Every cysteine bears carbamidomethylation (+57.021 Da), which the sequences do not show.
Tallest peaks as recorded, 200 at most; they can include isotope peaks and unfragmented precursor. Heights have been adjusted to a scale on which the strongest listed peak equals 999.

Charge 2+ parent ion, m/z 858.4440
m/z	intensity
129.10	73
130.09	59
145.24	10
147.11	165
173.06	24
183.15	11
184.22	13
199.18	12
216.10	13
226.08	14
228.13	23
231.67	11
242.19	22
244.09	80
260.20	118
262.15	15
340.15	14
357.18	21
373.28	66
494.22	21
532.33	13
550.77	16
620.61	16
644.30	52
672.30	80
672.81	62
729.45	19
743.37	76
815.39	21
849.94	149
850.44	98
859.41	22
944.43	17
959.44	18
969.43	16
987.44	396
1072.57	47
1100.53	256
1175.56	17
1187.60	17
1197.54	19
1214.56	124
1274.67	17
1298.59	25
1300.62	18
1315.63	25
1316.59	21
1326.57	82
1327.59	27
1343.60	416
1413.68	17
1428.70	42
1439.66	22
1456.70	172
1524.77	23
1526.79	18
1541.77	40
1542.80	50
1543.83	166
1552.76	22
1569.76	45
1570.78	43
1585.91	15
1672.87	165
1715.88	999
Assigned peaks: y_1+ at 147.11; y_2+ at 260.20; y_3+ at 373.28; y_6+ at 729.45; y_9+ at 1072.57; y_10+ at 1187.60; y_11+ at 1274.67; y_13+ at 1543.83; b_1+ at 173.06; b_5+ at 644.30; b_6+ at 743.37; b_8+ at 987.44; b_8++ at 494.22; b_9+ at 1100.53; b_9++ at 550.77; b_10+ at 1214.56; b_11+ at 1343.60; b_11++ at 672.30; b_12+ at 1456.70; b_13+ at 1569.76; y_1-H2O+ at 129.10; y_1-NH3+ at 130.09; y_2-H2O+ at 242.19; y_13-NH3+ at 1526.79; b_8-H2O+ at 969.43; b_10-NH3+ at 1197.54; b_11-NH3+ at 1326.57; b_12-NH3+ at 1439.66; b_13-NH3+ at 1552.76; a_8+ at 959.44; a_12+ at 1428.70; a_13+ at 1541.77; precursor-NH3++ at 849.94; precursor+ at 1715.88; int NE-CO at 216.10; int NE-H2O at 226.08; int LN at 228.13; int NE at 244.09; int ELN at 357.18; precursor-NH3++ M+1 at 850.44
Top hit: (carb)-ELRSDVDELNELLK [high, 85%]
Formula: C72H122N20O28
Precursor mass error: -0.2 ppm
Explained intensity: 86%
Residues whose order the peaks leave open: L2-R3, D7-E8

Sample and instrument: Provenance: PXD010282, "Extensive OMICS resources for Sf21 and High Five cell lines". Species listed for the study: Spodoptera frugiperda and Trichoplusia ni. Experimental condition: strain: High Five; material: cells; extract: tryptic peptides, high pH reversed-phase prefractionated; method: MaxQuant Andromeda peak list, HCD FTMS. The digestion used trypsin. Multiply charged fragments may be listed at their singly charged m/z, since the data were charge-deconvoluted.